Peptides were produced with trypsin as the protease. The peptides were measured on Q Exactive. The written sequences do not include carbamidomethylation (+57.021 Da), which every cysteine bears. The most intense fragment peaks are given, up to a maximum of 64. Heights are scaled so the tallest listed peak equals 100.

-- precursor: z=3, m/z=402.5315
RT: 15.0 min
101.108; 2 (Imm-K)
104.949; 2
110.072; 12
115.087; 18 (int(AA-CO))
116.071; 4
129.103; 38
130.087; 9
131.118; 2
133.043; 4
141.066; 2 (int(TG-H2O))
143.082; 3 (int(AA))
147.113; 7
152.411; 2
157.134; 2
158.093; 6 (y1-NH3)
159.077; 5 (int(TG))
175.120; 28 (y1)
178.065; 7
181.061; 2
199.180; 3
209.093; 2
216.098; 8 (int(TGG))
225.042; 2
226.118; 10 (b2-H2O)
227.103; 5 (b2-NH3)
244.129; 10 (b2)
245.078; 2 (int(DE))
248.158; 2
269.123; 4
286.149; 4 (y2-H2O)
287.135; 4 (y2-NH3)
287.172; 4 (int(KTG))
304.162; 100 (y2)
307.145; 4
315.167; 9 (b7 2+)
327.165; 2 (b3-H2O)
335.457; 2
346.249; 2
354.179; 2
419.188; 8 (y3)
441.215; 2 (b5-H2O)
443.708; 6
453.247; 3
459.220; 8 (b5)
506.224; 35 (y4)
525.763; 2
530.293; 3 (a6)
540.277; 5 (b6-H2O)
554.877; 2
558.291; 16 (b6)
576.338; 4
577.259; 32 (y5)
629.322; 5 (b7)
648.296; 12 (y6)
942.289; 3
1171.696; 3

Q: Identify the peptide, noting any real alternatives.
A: DKTGGVAASDER (confident, 99%)